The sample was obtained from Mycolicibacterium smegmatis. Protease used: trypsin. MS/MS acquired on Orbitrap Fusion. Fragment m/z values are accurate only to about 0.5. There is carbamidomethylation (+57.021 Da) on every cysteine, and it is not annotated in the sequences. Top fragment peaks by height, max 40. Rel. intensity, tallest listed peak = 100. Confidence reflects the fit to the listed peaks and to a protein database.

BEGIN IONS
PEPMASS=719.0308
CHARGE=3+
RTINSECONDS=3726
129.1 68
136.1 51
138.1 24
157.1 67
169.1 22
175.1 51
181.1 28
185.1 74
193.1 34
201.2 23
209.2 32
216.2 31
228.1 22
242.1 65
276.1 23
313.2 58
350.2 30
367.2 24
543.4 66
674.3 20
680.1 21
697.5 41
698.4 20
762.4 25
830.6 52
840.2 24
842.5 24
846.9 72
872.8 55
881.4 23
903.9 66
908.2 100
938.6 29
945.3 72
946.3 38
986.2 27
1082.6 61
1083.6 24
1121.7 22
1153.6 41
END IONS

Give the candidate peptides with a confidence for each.
  LAGVAGYEGALAHDASEPSLAR	0.99

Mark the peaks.
136.1 → imm Y
157.1 → a2 or y1-18
175.1 → y1
185.1 → b2
228.1 → y2-18
242.1 → b3
543.4 → y5
762.4 → y15(2+)
830.6 → y8
872.8 → y17(2+)
908.2 → y18(2+)
945.3 → y9
946.3 → y9+i
986.2 → y20(2+)
1082.6 → y10
1083.6 → y10+i
1153.6 → y11

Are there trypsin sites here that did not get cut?
Zero missed sites.